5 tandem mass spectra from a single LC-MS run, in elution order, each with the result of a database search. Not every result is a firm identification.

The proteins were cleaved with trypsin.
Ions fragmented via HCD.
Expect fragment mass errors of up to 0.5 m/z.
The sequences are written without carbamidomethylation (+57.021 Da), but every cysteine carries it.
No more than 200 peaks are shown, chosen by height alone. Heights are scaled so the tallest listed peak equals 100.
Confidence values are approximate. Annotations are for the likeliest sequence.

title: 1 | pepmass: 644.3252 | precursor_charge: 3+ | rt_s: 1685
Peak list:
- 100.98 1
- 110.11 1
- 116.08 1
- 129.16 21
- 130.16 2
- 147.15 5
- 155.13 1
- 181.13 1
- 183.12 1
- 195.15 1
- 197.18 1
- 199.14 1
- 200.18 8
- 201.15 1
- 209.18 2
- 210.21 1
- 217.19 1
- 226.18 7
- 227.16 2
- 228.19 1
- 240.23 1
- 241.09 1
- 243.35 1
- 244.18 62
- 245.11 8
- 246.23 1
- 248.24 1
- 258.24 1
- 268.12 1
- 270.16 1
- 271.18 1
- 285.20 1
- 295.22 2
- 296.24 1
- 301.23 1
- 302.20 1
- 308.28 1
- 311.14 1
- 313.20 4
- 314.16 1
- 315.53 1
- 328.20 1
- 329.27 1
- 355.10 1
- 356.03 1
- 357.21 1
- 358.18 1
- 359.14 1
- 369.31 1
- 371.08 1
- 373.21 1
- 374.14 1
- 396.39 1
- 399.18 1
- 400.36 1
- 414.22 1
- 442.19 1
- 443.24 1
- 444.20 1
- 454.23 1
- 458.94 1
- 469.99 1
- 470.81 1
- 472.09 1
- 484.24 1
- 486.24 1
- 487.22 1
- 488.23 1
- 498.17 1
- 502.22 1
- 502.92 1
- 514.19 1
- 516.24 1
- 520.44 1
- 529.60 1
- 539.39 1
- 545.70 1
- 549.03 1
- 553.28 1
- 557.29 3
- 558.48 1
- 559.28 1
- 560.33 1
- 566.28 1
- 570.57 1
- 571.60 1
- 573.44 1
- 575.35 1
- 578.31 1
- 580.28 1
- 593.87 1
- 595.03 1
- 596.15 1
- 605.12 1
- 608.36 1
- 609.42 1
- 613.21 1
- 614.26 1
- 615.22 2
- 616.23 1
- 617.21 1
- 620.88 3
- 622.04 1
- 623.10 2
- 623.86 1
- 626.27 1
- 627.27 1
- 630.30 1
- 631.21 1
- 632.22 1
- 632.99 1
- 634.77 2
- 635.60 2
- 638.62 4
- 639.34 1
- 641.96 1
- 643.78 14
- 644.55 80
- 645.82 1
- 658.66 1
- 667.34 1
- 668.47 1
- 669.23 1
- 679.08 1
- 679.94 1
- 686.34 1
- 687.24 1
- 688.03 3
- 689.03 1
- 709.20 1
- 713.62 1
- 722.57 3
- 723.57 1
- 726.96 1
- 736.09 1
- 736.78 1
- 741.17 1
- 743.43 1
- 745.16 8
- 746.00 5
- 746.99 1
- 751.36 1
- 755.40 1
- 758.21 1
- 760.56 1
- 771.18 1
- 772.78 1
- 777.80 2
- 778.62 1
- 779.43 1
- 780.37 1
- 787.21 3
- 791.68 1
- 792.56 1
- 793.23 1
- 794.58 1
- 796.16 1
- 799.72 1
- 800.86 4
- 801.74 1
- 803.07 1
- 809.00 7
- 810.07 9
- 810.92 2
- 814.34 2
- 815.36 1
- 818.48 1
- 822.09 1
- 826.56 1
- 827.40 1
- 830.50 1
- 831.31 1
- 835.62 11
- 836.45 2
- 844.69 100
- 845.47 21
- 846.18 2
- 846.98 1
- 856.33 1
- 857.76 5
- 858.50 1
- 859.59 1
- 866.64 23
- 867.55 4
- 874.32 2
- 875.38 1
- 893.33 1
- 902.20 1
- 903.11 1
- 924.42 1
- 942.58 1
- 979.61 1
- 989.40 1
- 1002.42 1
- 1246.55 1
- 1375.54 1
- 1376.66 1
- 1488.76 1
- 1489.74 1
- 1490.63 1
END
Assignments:
| m/z | ion |
|---|---|
| 147.15 | y1 +K |
| 244.18 | y2 +P |
| 787.21 | b7 |
| 844.69 | b15++ |
| 129.16 | y1-H2O |
| 835.62 | b15-H2O++ |
| 638.62 | precursor-H2O+++ |
Proposed peptide: QNN[Deamidated]GRSETTKSRPETPK
How sure: 0.35
Competing matches: QN[Deamidated]NGRSETTKSRPETPK (confidence 0.30); Q[Deamidated]NNGRSETTKSRPETPK (confidence 0.15); something unlisted (confidence 0.20)
The peaks do not settle the modification site.

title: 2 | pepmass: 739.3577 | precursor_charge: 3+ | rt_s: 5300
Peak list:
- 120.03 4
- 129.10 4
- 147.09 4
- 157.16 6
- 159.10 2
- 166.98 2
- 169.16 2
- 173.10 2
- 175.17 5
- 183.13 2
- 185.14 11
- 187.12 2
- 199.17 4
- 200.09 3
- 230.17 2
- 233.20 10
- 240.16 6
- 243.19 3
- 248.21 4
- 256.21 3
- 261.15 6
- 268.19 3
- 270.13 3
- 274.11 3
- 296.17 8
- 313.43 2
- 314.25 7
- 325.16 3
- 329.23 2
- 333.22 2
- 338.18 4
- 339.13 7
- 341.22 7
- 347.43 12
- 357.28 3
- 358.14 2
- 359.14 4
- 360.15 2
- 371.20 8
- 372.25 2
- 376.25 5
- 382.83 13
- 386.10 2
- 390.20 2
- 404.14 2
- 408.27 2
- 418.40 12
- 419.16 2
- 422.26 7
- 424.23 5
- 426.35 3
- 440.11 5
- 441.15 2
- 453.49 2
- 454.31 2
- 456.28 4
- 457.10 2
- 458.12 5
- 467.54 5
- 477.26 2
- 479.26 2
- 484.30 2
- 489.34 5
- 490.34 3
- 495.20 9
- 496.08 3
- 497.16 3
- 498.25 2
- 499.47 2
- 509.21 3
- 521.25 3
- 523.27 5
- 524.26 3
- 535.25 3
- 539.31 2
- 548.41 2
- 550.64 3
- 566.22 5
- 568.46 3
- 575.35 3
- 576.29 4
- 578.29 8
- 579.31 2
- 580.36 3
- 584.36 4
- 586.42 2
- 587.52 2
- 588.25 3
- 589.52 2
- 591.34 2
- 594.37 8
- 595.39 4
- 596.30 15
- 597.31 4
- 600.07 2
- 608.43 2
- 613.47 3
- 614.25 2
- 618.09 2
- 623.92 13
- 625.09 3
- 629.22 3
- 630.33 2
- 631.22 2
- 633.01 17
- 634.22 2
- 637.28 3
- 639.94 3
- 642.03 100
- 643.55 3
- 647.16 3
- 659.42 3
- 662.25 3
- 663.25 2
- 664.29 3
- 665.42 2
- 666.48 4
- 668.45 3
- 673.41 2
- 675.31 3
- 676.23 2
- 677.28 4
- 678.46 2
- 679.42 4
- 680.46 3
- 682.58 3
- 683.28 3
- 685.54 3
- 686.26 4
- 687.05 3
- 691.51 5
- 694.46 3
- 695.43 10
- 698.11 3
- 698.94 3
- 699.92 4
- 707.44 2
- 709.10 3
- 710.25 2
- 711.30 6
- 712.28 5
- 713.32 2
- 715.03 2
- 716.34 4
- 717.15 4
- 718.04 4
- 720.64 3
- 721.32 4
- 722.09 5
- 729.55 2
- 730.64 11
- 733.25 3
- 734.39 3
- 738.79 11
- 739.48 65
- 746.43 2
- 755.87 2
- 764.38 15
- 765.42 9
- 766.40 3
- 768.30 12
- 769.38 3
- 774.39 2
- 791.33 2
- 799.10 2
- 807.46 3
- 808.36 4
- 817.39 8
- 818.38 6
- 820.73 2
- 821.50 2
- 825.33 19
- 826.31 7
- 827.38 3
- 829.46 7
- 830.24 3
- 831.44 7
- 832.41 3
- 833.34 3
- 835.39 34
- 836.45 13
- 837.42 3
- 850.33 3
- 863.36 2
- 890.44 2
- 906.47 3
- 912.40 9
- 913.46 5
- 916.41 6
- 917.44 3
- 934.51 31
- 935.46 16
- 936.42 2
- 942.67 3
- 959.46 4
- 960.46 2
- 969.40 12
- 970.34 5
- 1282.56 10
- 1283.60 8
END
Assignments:
| m/z | ion |
|---|---|
| 175.17 | y1 +R |
| 422.26 | y3 +GW[Trp->Kynurenin] |
| 523.27 | y4 +T |
| 711.30 | y6 +ST |
| 768.30 | y7 +G |
| 825.33 | y8 +G |
| 912.40 | y9 +S |
| 969.40 | y10 +G |
| 1282.56 | y13 +PSE |
| 642.03 | y13++ |
| 199.17 | b2 +TP |
| 270.13 | b3 +A |
| 341.22 | b4 +A |
| 509.21 | b6 +PA |
| 596.30 | b7 +S |
| 764.38 | b9 +PA |
| 382.83 | b9++ |
| 835.39 | b10 +A |
| 418.40 | b10++ |
| 934.51 | b11 +V |
| 633.01 | y13-H2O++ |
| 578.29 | b7-H2O |
| 579.31 | b7-H2O M+1 |
| 597.31 | b7 M+1 |
| 765.42 | b9 M+1 |
| 769.38 | y7 M+1 |
| 826.31 | y8 M+1 |
| 836.45 | b10 M+1 |
| 913.46 | y9 M+1 |
| 935.46 | b11 M+1 |
| 970.34 | y10 M+1 |
| 1283.60 | y13 M+1 |
Proposed peptide: TPAAPASPAAVPSEGSGGSTTGW[Trp->Kynurenin]R
How sure: 0.85
Competing matches: something unlisted (confidence 0.15)

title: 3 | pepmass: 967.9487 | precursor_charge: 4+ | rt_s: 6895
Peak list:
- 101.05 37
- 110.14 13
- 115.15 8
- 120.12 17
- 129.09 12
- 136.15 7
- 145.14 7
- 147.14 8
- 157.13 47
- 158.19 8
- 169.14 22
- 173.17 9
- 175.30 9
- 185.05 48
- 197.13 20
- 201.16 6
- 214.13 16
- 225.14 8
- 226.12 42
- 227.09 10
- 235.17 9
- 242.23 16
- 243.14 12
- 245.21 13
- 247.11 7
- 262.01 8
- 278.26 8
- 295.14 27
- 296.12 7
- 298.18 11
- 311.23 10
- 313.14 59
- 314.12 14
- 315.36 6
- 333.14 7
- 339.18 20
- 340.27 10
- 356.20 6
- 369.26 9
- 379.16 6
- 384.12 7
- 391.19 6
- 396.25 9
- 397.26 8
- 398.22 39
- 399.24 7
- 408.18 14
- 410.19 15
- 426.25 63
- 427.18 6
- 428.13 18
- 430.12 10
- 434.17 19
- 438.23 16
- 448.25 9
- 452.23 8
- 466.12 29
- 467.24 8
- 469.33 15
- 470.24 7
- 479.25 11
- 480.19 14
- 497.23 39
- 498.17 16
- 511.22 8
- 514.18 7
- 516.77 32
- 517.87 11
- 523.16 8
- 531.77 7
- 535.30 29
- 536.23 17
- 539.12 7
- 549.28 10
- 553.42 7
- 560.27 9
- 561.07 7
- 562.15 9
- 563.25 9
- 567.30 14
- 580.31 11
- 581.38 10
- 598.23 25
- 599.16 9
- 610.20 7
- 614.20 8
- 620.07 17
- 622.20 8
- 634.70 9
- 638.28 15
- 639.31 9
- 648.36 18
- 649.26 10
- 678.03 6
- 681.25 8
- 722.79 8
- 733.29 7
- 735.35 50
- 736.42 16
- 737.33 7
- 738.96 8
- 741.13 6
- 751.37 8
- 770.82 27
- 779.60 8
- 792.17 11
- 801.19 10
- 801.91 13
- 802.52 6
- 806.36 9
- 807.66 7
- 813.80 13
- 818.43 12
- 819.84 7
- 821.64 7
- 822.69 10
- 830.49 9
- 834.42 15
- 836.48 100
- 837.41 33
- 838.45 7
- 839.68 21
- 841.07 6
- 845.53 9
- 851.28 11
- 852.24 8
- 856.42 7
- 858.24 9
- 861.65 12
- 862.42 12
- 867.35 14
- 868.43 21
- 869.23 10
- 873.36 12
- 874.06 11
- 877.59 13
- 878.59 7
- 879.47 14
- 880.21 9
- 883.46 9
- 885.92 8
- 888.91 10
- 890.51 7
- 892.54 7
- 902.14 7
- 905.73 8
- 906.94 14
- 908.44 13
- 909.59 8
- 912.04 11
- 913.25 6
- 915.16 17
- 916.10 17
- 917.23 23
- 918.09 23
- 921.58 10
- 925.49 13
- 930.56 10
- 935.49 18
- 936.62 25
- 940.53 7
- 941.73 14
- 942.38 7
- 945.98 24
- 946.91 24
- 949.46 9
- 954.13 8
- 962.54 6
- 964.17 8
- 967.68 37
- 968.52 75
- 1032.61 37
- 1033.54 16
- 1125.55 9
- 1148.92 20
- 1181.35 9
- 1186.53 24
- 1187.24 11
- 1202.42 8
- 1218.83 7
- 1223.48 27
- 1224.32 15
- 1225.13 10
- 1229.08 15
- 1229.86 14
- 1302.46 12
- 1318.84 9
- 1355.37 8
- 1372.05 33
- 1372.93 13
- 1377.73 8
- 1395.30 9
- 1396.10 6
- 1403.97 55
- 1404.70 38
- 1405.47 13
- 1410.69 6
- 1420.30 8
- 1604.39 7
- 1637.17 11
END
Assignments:
| m/z | ion |
|---|---|
| 262.01 | y2 +SR |
| 333.14 | y3 +A |
| 434.17 | y4 +T |
| 535.30 | y5 +T |
| 648.36 | y6 +L |
| 735.35 | y7 +S |
| 836.48 | y8 +T |
| 935.49 | y9 +V |
| 1032.61 | y10 +P |
| 516.77 | y10++ |
| 1355.37 | y24++ |
| 1403.97 | y25++ +P |
| 185.05 | b2 +SP |
| 313.14 | b3 +Q |
| 426.25 | b4 +L |
| 497.23 | b5 +A |
| 598.23 | b6 +T |
| 818.43 | y8-H2O |
| 295.14 | b3-H2O |
| 408.18 | b4-H2O |
| 479.25 | b5-H2O |
| 580.31 | b6-H2O |
| 908.44 | b10-H2O |
| 398.22 | a4 |
| 157.13 | a2 or y1-H2O |
| 110.14 | imm H |
| 120.12 | imm F |
| 136.15 | imm Y |
| 427.18 | b4 M+1 |
| 498.17 | b5 M+1 |
| 599.16 | b6 M+1 |
| 736.42 | y7 M+1 |
| 837.41 | y8 M+1 |
| 909.59 | b10-H2O M+1 |
| 1033.54 | y10 M+1 |
Proposed peptide: SPQLATPGSSHPGEEECRN[Deamidated]GYSLM[Oxidation]FSPVTSLTTASR
How sure: 0.65
Competing matches: something unlisted (confidence 0.35)

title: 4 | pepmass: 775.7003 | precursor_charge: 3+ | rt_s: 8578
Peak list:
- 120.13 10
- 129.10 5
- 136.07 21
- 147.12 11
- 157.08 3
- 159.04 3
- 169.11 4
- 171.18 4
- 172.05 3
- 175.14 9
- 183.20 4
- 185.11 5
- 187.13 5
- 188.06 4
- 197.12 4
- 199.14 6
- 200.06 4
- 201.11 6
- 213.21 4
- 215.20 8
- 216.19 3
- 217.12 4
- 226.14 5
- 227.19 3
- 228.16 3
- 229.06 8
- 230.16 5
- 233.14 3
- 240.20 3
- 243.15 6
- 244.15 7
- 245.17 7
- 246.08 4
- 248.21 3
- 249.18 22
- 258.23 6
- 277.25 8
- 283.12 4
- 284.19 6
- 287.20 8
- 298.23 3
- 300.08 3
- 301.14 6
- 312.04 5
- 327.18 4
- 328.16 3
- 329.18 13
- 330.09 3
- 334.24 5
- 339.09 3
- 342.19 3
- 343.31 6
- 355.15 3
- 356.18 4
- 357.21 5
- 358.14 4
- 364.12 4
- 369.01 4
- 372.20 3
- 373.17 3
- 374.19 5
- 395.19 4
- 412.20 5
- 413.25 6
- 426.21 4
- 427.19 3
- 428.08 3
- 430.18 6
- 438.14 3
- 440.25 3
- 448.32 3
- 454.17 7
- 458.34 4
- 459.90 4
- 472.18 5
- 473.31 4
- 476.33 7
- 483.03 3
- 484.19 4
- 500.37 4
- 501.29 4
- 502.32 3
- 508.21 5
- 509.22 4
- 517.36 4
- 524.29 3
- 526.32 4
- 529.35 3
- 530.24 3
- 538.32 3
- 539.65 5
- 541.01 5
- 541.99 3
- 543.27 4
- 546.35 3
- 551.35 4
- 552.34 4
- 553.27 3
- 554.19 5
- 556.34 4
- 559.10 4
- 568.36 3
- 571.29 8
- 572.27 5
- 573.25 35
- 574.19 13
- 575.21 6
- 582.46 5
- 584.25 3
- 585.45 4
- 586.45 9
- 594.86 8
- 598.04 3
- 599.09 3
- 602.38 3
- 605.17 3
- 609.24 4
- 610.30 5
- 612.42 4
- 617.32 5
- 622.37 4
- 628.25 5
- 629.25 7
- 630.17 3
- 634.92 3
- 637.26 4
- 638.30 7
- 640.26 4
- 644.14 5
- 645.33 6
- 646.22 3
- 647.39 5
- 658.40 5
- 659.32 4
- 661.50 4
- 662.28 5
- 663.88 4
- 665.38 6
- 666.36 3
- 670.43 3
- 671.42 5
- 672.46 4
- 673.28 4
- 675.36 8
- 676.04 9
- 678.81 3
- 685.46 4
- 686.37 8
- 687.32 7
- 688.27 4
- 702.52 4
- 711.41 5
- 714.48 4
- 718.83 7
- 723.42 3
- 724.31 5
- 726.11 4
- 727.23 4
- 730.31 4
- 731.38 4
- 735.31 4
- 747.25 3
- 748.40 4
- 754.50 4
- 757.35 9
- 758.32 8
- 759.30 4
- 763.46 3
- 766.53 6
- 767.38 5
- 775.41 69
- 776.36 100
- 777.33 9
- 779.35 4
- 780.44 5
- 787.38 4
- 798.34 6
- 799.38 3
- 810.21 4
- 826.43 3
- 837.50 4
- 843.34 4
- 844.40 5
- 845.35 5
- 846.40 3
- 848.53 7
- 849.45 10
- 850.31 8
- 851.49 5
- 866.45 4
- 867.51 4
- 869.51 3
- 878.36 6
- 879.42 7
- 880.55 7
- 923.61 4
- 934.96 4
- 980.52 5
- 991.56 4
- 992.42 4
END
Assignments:
| m/z | ion |
|---|---|
| 175.14 | y1 +R |
| 329.18 | y3 +PG |
| 476.33 | y4 +F |
| 573.25 | y5 +P |
| 686.37 | y6 +L |
| 849.45 | y7 +Y |
| 980.52 | y8 +M |
| 243.15 | b2 +EL |
| 357.21 | b3 +N |
| 472.18 | b4 +D |
| 571.29 | b5 +V |
| 844.40 | b8 +SGE |
| 120.13 | imm F |
| 136.07 | imm Y |
| 574.19 | y5 M+1 |
Proposed peptide: ELNDVSGEATAQEMYLPFPGR at M+1
How sure: 0.98

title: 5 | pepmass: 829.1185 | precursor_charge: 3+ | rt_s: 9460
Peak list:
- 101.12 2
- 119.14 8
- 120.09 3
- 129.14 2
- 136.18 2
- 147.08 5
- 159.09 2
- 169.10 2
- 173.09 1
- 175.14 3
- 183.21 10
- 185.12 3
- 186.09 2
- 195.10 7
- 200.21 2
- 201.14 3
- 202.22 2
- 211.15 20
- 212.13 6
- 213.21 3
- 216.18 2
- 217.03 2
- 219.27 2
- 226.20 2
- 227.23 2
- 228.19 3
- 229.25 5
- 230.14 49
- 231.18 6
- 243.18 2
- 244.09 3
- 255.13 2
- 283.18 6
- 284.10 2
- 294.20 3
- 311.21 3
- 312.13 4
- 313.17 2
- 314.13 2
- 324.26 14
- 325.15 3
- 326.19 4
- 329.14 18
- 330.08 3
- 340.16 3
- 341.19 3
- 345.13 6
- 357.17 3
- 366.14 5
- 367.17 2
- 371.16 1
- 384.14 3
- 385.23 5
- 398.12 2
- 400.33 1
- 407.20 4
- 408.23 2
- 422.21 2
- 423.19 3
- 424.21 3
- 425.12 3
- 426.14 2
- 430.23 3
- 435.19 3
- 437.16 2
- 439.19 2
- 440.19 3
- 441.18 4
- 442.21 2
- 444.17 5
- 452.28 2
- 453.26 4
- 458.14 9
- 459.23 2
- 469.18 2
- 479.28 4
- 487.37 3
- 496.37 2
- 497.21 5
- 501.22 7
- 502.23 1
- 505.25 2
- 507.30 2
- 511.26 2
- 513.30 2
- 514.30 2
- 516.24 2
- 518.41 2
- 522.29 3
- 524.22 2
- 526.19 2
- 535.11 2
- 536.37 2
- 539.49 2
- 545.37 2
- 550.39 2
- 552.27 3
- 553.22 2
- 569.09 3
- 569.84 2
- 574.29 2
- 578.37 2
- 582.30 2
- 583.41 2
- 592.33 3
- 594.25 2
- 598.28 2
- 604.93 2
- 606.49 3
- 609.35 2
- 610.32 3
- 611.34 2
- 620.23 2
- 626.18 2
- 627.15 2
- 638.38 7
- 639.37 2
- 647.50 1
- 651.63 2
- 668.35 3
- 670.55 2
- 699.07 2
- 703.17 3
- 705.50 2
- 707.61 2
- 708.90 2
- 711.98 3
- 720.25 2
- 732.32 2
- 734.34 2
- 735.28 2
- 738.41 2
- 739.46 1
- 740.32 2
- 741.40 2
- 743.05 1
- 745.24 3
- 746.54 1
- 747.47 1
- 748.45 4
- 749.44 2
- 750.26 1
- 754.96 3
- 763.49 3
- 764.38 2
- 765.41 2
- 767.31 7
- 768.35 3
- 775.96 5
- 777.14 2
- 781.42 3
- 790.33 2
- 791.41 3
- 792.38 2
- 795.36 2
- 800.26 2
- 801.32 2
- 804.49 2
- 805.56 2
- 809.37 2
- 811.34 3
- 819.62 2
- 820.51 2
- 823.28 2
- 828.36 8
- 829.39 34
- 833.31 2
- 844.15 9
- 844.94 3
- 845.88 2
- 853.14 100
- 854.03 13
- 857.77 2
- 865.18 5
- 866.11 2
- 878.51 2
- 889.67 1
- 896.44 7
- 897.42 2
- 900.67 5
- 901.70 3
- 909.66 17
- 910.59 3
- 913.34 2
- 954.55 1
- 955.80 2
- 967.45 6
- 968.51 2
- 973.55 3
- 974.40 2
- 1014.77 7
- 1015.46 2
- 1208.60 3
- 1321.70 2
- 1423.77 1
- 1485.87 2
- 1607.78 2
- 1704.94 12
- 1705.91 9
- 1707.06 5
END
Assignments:
| m/z | ion |
|---|---|
| 175.14 | y1 +R |
| 444.17 | y4 +GLV |
| 501.22 | y5 +G |
| 638.38 | y6 +H |
| 896.44 | y8 +EE |
| 967.45 | y9 +A |
| 1208.60 | y11 +LQ |
| 711.98 | y13++ +TL |
| 775.96 | y15++ +GA |
| 804.49 | y16++ +G |
| 1704.94 | y17 +P |
| 853.14 | y17++ |
| 909.66 | y18++ +L |
| 230.14 | b2 +TQ |
| 329.14 | b3 +V |
| 458.14 | b4 +E |
| 668.35 | b6 +PL |
| 781.42 | b7 +L |
| 878.51 | b8 +P |
| 844.15 | y17-H2O++ |
| 312.13 | b3-NH3 |
| 459.23 | b4 M+1 |
| 502.23 | y5 M+1 |
| 897.42 | y8 M+1 |
| 968.51 | y9 M+1 |
| 1705.91 | y17 M+1 |
Proposed peptide: TQVEPLLPGGATLLQAEEHGGLVR
How sure: 0.99